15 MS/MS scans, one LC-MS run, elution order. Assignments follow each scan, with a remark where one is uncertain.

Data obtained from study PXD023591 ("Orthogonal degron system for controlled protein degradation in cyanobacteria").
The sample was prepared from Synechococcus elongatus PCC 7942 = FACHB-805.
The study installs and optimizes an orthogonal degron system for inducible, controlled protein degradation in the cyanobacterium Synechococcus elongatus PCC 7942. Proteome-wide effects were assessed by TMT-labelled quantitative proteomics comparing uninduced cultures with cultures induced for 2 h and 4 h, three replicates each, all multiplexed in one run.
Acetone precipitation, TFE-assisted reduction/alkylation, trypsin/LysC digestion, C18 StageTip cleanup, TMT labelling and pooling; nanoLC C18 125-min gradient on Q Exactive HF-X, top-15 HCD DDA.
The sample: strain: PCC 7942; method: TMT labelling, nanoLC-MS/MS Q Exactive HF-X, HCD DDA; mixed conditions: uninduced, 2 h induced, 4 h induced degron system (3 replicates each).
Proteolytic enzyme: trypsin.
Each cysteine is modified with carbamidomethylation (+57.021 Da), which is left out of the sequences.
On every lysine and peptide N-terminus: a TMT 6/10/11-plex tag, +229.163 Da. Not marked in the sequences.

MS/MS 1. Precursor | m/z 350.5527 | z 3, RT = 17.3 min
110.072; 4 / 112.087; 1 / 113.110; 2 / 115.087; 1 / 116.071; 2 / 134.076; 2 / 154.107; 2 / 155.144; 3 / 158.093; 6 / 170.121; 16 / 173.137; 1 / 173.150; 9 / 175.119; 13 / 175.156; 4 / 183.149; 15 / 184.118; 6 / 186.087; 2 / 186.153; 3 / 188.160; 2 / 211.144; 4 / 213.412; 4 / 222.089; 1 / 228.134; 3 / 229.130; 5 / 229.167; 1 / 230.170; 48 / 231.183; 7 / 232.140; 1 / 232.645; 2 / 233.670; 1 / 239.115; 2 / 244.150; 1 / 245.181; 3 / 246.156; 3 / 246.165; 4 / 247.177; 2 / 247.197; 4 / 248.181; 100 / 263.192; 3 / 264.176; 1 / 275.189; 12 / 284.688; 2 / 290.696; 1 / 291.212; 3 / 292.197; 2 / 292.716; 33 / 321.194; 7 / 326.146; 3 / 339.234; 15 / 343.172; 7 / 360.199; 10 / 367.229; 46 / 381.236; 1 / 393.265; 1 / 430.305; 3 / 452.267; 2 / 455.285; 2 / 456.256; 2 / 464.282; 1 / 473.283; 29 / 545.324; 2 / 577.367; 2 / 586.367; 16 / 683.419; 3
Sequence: HPLLNAR - high, 99%
What each peak is:
- cleaved tag, 230.170
- b1, 367.229
- y4, 473.283
- y5, 586.367
- a1, 339.234
- y1, 175.119
- y3, 360.199
- y3-NH3, 343.172
- y1-NH3, 158.093
- b1^2, 184.118
- y2-NH3, 229.130
- H immonium, 110.072
- y2, 246.156
- y6, 683.419
- y4-NH3, 456.256
- b3, 577.367
- b2^2, 232.645
- b2, 464.282
- R-NH3 immonium, 112.087

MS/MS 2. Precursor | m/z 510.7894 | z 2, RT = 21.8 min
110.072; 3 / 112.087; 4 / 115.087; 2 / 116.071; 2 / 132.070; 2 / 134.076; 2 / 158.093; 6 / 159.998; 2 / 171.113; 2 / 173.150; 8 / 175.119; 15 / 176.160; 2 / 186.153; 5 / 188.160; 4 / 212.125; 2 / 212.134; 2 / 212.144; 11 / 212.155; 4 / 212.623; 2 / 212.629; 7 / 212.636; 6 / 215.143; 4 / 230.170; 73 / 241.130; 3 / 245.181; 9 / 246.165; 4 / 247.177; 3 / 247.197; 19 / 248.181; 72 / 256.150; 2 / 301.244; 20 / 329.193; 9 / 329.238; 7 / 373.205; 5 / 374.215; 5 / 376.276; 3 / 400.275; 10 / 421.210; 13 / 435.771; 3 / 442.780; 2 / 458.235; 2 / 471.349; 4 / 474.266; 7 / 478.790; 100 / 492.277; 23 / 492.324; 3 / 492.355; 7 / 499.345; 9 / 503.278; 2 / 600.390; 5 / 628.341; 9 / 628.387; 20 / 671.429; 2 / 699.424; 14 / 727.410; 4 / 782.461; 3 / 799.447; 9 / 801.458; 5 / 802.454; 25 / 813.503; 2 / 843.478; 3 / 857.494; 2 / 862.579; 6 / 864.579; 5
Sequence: VAVEAM[Oxidation]R - high, 99%
Organism: Synechococcus elongatus
What each peak is:
- p-CH4SO^2, 478.790
- cleaved tag, 230.170
- b4, 628.387
- a1, 301.244
- y1, 175.119
- b5, 699.424
- b2, 400.275
- y6-CH4SO, 628.341
- b3, 499.345
- y3-CH4SO, 329.193
- b1, 329.238
- y1-NH3, 158.093
- a4, 600.390
- a3, 471.349
- R-NH3 immonium, 112.087
- b6-CH4SO, 782.461
- a5, 671.429
- y4-CH4SO, 458.235

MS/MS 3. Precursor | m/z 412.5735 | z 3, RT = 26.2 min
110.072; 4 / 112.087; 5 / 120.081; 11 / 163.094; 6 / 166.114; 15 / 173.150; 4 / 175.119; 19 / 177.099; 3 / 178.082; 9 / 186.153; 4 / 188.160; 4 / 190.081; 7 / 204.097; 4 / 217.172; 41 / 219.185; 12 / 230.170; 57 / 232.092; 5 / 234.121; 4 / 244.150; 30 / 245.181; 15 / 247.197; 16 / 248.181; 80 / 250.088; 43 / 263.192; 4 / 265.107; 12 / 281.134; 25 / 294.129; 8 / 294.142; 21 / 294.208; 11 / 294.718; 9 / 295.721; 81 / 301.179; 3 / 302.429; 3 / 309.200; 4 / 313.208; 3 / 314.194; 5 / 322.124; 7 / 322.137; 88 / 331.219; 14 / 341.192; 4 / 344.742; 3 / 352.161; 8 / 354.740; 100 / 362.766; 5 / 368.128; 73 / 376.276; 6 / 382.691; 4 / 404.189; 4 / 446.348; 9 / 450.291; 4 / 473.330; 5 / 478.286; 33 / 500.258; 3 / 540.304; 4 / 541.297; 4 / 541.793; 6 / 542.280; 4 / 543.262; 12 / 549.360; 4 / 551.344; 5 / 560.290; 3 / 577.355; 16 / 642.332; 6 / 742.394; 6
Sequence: TFVVGGDRR - fairly high, 90%
Organism: Synechococcus sp.
What each peak is:
- cleaved tag, 230.170
- b2, 478.286
- y1, 175.119
- b3, 577.355
- y2^2, 166.114
- b1, 331.219
- y5-NH3, 543.262
- F immonium, 120.081
- y6-NH3, 642.332
- y2-NH3, 314.194
- R-NH3 immonium, 112.087
- y5-H2O, 542.280
- a2, 450.291
- a3, 549.360
- y2-H2O, 313.208
- y5, 560.290

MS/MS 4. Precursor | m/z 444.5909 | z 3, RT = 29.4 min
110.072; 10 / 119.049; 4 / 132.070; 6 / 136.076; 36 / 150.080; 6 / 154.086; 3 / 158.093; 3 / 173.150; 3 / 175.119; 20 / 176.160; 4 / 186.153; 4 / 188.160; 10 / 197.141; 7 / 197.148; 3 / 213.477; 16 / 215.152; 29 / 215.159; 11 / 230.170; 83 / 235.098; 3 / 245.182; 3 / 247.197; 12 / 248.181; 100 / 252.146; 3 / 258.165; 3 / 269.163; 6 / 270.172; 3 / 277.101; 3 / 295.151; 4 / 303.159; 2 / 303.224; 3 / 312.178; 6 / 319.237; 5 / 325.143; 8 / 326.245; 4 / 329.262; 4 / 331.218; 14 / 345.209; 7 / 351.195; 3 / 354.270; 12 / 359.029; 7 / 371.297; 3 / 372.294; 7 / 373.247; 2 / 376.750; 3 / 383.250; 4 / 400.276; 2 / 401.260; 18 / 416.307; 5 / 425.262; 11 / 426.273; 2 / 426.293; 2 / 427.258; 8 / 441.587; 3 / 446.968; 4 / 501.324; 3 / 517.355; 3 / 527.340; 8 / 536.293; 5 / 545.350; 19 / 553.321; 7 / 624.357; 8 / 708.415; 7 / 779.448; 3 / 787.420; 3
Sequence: TLTYAQLHR - high, 99%
Organism: Synechococcus elongatus
What each peak is:
- cleaved tag, 230.170
- Y immonium, 136.076
- y1, 175.119
- b3, 545.350
- b1, 331.218
- y3, 425.262
- H immonium, 110.072
- b3-H2O, 527.340
- y5, 624.357
- y4, 553.321
- b4, 708.415
- y2, 312.178
- y4-NH3, 536.293
- a2, 416.307
- y2-NH3, 295.151
- a1, 303.224
- y1-NH3, 158.093
- b5, 779.448
- a3, 517.355
- y6, 787.420
- b2-H2O, 426.293

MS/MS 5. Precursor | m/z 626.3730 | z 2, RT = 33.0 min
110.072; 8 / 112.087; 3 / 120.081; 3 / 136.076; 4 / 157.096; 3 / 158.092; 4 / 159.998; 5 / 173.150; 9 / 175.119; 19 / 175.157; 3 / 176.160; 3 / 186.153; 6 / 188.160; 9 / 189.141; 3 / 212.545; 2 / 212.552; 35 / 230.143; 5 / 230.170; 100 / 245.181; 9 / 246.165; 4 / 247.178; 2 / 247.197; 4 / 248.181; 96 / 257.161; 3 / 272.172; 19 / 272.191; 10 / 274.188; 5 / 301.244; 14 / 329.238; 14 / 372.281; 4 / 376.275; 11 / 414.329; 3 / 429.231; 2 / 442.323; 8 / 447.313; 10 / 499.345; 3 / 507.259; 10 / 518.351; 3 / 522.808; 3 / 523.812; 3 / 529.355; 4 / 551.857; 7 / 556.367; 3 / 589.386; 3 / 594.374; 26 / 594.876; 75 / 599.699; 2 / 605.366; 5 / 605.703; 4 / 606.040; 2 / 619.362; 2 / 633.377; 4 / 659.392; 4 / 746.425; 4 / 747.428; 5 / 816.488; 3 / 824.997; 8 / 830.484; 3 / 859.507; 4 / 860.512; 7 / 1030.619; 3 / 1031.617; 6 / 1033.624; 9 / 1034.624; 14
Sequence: VLSM[Oxidation]EAK - fairly high, 90%
Organism: Synechococcus elongatus
What each peak is:
- cleaved tag, 230.170
- p-CH4SO^2, 594.374
- b1, 329.238
- a1, 301.244
- y1, 376.275
- y2, 447.313
- b2, 442.323
- y4-CH4SO, 659.392
- b3, 529.355
- y5-CH4SO, 746.425
- y6-CH4SO, 859.507
- a2, 414.329

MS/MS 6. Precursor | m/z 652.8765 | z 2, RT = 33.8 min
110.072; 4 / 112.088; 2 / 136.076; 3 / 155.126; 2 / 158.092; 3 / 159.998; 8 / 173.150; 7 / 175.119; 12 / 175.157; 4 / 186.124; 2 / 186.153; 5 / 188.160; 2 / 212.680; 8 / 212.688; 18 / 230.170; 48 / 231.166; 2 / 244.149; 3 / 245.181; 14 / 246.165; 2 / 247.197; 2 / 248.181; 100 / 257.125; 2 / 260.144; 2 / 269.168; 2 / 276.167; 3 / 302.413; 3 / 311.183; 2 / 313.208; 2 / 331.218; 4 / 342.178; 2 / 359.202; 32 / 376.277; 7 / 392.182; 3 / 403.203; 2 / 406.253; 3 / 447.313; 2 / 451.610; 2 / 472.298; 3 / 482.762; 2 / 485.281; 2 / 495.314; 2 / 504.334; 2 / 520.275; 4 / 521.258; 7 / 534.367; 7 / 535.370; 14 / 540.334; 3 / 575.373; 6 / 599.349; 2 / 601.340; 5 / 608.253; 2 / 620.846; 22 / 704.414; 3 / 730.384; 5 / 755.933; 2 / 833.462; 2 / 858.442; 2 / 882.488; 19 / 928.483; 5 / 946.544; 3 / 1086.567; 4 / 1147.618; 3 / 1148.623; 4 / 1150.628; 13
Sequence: ELEEAGAK - fairly high, 90%
Organism: Synechococcus elongatus
What each peak is:
- cleaved tag, 230.170
- y1, 376.277
- y4, 575.373
- b3, 601.340
- b4, 730.384
- a1, 331.218
- b2, 472.298
- y7, 946.544
- y5, 704.414
- y3, 504.334
- b6, 858.442
- y6, 833.462
- y2, 447.313

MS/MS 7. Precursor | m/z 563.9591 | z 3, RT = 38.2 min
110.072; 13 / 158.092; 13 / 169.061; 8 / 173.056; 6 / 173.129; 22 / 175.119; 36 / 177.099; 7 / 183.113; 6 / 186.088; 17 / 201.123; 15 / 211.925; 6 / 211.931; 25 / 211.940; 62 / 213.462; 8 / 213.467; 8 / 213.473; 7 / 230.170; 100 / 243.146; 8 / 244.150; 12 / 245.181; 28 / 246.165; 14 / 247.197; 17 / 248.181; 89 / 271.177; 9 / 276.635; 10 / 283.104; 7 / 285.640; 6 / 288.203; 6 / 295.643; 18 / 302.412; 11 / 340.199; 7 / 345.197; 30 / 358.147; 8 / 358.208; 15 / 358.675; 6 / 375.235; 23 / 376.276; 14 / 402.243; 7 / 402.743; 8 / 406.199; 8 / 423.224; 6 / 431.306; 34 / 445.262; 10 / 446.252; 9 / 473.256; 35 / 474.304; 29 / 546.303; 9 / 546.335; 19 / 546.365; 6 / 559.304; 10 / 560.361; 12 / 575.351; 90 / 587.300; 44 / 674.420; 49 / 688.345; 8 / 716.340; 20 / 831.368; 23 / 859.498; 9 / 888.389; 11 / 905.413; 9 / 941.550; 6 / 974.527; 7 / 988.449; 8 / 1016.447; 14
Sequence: DQNEDGQVTVSLR - high, 99%
Organism: Synechococcus elongatus
What each peak is:
- cleaved tag, 230.170
- y5, 575.351
- y6, 674.420
- b3, 587.300
- y1, 175.119
- b2, 473.256
- b1, 345.197
- y4, 474.304
- y3, 375.235
- b5, 831.368
- internal VT-CO, 173.129
- b4, 716.340
- internal GQ, 186.088
- internal VT, 201.123
- y3-NH3, 358.208
- b7, 1016.447
- y1-NH3, 158.092
- b6, 888.389
- a3, 559.304
- a2, 445.262
- y2-NH3, 271.177
- y8, 859.498
- a7, 988.449
- a4, 688.345
- y9, 974.527
- internal VT-H2O, 183.113
- internal DG, 173.056
- y2, 288.203

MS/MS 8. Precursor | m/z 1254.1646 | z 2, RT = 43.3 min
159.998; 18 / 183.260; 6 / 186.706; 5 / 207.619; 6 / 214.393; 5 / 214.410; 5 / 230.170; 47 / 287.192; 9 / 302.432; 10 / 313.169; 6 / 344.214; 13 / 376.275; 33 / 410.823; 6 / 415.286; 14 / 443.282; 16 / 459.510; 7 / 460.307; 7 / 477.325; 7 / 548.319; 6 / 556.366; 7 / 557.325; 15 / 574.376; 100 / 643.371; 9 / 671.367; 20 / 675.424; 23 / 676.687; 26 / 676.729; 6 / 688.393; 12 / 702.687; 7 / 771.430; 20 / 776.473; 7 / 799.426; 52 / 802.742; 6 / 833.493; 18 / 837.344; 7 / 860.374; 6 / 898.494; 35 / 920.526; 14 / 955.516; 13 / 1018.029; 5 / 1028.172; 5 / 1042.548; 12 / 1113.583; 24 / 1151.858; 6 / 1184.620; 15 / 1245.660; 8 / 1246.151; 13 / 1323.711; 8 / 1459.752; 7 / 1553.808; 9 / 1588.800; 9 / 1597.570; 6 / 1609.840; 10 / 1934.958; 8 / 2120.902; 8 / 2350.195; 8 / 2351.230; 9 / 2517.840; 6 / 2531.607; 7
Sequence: GGVNNQVGSAAFQQSGTTPTK - high, 99%
Organism: Synechococcus sp.
What each peak is:
- y3, 574.376
- b6, 799.426
- cleaved tag, 230.170
- b7, 898.494
- y1, 376.275
- b10, 1113.583
- y4, 675.424
- a6, 771.430
- b5, 671.367
- y6, 833.493
- b3, 443.282
- b11, 1184.620
- b4, 557.325
- y7, 920.526
- a3, 415.286
- p-NH3^2 13C, 1246.151
- b2, 344.214
- b8, 955.516
- b9, 1042.548
- y14, 1609.840
- b1, 287.192
- a5, 643.371
- p-NH3^2, 1245.660
- y10, 1323.711
- y3-H2O, 556.366
- y2, 477.325
- y5, 776.473
- b13, 1459.752

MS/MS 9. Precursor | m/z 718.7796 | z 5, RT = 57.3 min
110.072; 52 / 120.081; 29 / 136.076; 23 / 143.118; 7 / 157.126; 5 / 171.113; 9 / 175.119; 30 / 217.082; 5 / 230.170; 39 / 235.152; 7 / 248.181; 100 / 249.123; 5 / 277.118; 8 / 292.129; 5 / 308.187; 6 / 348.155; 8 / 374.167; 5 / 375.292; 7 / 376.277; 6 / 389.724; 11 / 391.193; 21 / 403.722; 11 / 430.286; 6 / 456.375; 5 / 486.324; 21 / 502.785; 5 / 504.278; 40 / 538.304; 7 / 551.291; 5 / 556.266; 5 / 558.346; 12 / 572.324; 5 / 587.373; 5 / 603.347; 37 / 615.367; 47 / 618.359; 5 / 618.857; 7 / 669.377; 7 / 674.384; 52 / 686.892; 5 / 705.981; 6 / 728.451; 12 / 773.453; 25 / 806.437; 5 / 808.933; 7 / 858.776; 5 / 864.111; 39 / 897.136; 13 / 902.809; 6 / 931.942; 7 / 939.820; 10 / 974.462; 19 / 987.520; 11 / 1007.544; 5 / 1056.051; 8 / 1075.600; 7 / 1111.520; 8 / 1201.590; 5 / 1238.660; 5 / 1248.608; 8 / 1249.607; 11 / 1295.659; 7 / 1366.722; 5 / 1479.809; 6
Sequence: KQEIFEAYQIHPTDTGSADVQVAVLSER - medium, 75%; else QKEIFEAYQIHPTDTGSADVQVAVLSER - very low, 15%
What each peak is for the leading candidate:
- H immonium, 110.072
- y6, 674.384
- y4, 504.278
- b19^3, 864.111
- cleaved tag, 230.170
- y5, 603.347
- y1, 175.119
- F immonium, 120.081
- y7, 773.453
- Y immonium, 136.076
- y3, 391.193
- b20^3, 897.136
- b21^3, 939.820
- internal VA, 171.113
- internal FE, 277.118
- internal FEA, 348.155
- internal VA-CO, 143.118
- b19^2, 1295.659
- internal YQ, 292.129
- internal FE-CO, 249.123
- y3-NH3, 374.167
- internal TD, 217.082

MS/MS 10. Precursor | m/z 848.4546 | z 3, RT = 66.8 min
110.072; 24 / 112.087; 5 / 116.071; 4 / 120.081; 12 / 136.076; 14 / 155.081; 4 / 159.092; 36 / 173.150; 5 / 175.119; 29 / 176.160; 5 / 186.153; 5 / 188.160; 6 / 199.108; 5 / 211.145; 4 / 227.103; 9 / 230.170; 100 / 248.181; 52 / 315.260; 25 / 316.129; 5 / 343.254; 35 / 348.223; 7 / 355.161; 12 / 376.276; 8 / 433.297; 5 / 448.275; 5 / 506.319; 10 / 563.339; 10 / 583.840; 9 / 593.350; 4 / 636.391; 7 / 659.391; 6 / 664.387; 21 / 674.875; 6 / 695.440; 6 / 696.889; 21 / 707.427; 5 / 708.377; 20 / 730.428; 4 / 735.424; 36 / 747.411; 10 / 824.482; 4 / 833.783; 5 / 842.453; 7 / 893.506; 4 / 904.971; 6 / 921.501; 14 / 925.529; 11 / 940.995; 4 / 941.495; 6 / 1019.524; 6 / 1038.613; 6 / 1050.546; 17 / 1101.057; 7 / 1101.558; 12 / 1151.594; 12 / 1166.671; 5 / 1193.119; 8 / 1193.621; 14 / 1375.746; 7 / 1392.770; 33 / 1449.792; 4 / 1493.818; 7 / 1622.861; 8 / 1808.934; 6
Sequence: IYGTAWETPEQLTEYKR - high, 99%
What each peak is:
- cleaved tag, 230.170
- b5, 735.424
- W immonium, 159.092
- b1, 343.254
- y9, 1392.770
- y1, 175.119
- a1, 315.260
- y9^2, 696.889
- b4, 664.387
- b7, 1050.546
- Y immonium, 136.076
- b6, 921.501
- b8, 1151.594
- y16^2 13C, 1101.558
- internal PEQ, 355.161
- y5, 925.529
- b2, 506.319
- b3, 563.339
- y10^2, 747.411
- y7^2, 583.840
- internal PE, 227.103
- y11, 1622.861
- y10, 1493.818
- y3^2, 348.223
- y16^2, 1101.057
- p-H2O^3, 842.453
- a4, 636.391
- y9-NH3, 1375.746
- y3, 695.440
- y15^2, 1019.524
- y12, 1808.934
- y6, 1038.613
- y12^2, 904.971
- y7, 1166.671
- internal TP, 199.108
- R-NH3 immonium, 112.087
- internal WE, 316.129
- a5, 707.427
- a6, 893.506
- y4, 824.482

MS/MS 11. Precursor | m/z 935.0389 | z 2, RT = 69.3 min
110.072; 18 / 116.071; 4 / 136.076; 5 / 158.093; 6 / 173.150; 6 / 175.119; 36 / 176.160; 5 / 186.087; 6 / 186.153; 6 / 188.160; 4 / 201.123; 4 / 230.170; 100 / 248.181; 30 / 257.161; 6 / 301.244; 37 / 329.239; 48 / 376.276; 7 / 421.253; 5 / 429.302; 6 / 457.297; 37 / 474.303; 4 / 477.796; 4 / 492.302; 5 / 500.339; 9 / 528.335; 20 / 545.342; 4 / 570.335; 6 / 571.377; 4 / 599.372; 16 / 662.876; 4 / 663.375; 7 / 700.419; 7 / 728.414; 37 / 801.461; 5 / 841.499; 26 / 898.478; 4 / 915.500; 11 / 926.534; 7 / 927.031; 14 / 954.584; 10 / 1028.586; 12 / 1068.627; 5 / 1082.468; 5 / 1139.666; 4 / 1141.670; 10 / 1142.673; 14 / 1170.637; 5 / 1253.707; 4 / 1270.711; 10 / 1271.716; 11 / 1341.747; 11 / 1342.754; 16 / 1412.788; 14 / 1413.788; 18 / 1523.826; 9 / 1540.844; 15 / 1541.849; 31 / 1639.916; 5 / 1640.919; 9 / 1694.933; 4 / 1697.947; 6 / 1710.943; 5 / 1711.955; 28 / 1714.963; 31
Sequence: VQAAEIINANAASLVR - high, 99%
Organism: Synechococcus elongatus
What each peak is:
- cleaved tag, 230.170
- b1, 329.239
- b5, 728.414
- b2, 457.297
- a1, 301.244
- y1, 175.119
- b6, 841.499
- b3, 528.335
- y14 13C, 1413.788
- b4, 599.372
- y13 13C, 1342.754
- y15, 1540.844
- y14, 1412.788
- y11 13C, 1142.673
- p-NH3^2 13C, 927.031
- y10, 1028.586
- y9, 915.500
- y13, 1341.747
- y12 13C, 1271.716
- b7, 954.584
- y12, 1270.711
- y11, 1141.670
- a3, 500.339
- y15-NH3, 1523.826
- a5, 700.419
- p-NH3^2, 926.534
- internal NA, 186.087
- y1-NH3, 158.093
- a2, 429.302
- y2-NH3, 257.161
- y8, 801.461
- b8, 1068.627
- internal SL, 201.123
- y4, 474.303
- y5, 545.342
- b10, 1253.707
- y9-NH3, 898.478
- a4, 571.377
- b9, 1139.666

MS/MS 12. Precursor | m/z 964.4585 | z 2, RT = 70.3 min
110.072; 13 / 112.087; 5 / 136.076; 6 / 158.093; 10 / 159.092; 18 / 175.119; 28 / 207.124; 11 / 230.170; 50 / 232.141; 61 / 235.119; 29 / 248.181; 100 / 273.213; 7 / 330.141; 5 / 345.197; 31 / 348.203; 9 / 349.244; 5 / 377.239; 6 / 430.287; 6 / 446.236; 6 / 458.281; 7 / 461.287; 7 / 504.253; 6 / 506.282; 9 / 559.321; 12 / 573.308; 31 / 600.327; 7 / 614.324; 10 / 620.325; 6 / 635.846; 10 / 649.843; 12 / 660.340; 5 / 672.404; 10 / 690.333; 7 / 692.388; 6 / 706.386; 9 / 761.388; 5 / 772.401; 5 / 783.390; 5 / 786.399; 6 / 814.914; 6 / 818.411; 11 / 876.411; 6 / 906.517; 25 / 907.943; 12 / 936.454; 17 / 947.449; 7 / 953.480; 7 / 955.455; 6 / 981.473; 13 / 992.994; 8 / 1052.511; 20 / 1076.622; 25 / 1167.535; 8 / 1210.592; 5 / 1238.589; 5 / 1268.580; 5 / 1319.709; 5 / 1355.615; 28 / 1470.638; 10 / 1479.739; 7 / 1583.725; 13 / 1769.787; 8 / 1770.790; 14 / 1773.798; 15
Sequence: DIDSTGYAWWSGNAR - high, 99%
What each peak is:
- cleaved tag, 230.170
- b3, 573.308
- b1, 345.197
- y12, 1355.615
- y1, 175.119
- b8, 1052.511
- W immonium, 159.092
- y14, 1583.725
- b7, 981.473
- b6, 818.411
- y1-NH3, 158.093
- y13, 1470.638
- y10, 1167.535
- b2, 458.281
- y6, 690.333
- a7, 953.480
- y8, 947.449
- Y immonium, 136.076
- p-H2O^2, 955.455
- y5, 504.253
- y7, 876.411
- a2, 430.287
- b9, 1238.589
- R-NH3 immonium, 112.087
- b4, 660.340
- internal SGNA, 330.141
- b5, 761.388
- a9, 1210.592
- y11, 1268.580

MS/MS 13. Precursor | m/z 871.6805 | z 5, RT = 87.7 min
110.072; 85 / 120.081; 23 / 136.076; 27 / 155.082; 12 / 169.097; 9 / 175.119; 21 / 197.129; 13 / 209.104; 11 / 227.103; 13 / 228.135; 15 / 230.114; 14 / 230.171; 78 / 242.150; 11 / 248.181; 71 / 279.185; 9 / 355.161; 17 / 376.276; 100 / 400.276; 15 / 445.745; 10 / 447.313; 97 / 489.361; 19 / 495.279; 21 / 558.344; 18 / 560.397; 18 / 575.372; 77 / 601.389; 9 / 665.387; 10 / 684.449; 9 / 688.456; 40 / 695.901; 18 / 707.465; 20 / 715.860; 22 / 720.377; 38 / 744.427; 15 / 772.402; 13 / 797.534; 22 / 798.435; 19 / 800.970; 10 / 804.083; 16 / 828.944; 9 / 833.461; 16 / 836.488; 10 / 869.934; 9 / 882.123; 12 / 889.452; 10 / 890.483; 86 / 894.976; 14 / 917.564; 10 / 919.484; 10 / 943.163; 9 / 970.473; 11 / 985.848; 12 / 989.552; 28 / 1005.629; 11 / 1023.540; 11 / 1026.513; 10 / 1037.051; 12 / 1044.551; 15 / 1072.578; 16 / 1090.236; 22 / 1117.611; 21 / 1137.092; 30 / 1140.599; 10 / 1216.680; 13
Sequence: FVEDLGVQVIGGCCGTKPEHIAQLAEVATQLQAK - fairly high, 90%
What each peak is:
- y1, 376.276
- y2, 447.313
- b6, 890.483
- H immonium, 110.072
- cleaved tag, 230.171
- y3, 575.372
- y4, 688.456
- b4, 720.377
- b7, 989.552
- F immonium, 120.081
- b8, 1117.611
- y3-NH3, 558.344
- b5, 833.461
- internal VQ, 228.135
- internal TQ, 230.114
- internal PE, 227.103
- b9, 1216.680
- internal QL, 242.150
- y6, 917.564

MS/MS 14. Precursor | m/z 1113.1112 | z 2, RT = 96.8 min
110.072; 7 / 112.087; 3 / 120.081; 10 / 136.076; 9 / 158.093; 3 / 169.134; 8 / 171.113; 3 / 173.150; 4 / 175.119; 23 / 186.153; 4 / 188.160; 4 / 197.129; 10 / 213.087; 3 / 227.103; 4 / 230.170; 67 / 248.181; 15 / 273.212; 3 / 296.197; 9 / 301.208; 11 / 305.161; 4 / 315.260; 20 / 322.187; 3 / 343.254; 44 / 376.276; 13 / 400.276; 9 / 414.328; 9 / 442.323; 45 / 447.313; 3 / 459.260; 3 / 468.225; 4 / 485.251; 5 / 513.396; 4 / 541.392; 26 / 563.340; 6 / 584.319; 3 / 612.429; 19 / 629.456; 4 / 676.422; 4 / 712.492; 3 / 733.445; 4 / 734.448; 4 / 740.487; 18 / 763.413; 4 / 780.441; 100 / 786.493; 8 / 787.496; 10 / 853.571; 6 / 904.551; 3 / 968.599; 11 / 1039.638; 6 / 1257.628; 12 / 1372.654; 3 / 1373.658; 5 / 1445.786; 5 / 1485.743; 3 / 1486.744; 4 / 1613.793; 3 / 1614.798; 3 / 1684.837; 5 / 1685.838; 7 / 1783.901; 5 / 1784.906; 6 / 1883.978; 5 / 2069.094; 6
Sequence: LVVAQIDAFGSDPVVYFR - high, 99%
What each peak is:
- y6, 780.441
- cleaved tag, 230.170
- b2, 442.323
- b1, 343.254
- b3, 541.392
- y1, 175.119
- a1, 315.260
- b4, 612.429
- b5, 740.487
- y11, 1257.628
- b7, 968.599
- internal PV, 197.129
- F immonium, 120.081
- Y immonium, 136.076
- a2, 414.328
- internal PVV, 296.197
- internal PV-CO, 169.134
- y15 13C, 1685.838
- y16 13C, 1784.906
- b6, 853.571
- b8, 1039.638
- b12, 1445.786
- y15, 1684.837
- y12 13C, 1373.658
- y3, 485.251
- y16, 1783.901
- y3-NH3, 468.225
- y2-NH3, 305.161
- a3, 513.396
- y13 13C, 1486.744
- y6-NH3, 763.413
- y12, 1372.654
- y1-NH3, 158.093
- y13, 1485.743
- y14 13C, 1614.798
- a5, 712.492
- internal PVVY, 459.260
- internal VA, 171.113
- y14, 1613.793
- internal DP, 213.087
- y4, 584.319
- y2, 322.187
- R-NH3 immonium, 112.087
Likely co-fragmented peptide: AVYLGIGLASYVPELAK/2 at m/z 1111.66, with y1 376.276, b2 400.276, y2 447.313, b3 563.340, b4 676.422, b5 733.445, y5 786.493

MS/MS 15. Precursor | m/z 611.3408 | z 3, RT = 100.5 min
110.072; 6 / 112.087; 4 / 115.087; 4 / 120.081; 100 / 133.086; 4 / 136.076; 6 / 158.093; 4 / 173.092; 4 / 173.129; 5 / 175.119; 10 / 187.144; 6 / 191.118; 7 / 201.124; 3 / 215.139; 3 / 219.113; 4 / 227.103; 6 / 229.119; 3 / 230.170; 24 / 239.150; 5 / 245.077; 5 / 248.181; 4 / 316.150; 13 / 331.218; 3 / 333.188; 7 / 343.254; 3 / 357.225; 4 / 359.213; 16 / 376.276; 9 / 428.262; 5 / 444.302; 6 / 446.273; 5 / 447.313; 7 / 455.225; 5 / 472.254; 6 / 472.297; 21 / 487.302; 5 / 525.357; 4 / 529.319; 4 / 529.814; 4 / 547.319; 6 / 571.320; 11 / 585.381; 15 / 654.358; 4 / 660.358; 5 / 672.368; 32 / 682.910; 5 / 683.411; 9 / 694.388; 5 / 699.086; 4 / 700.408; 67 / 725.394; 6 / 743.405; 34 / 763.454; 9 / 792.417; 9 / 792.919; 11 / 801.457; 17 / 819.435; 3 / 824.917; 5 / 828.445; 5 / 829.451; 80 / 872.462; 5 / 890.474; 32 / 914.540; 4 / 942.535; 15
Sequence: EILDEIFATVRPEA - high, 99%
What each peak is:
- F immonium, 120.081
- b5, 829.451
- b4, 700.408
- y7, 743.405
- y6, 672.368
- y8, 890.474
- cleaved tag, 230.170
- b2, 472.297
- a5, 801.457
- b1, 359.213
- b3, 585.381
- b6, 942.535
- y3, 316.150
- y5, 571.320
- internal FA-CO, 191.118
- y4, 472.254
- y7-H2O, 725.394
- internal PE, 227.103
- a2, 444.302
- internal DE, 245.077
- y4-NH3, 455.225
- internal TV-CO, 173.129
- y8-H2O, 872.462
- internal ATVR, 428.262
- R-NH3 immonium, 112.087
- internal FA, 219.113
- internal TVR, 357.225
- internal AT, 173.092
- y6-H2O, 654.358
- a6, 914.540
- internal TV, 201.124
- internal LD, 229.119
- a1, 331.218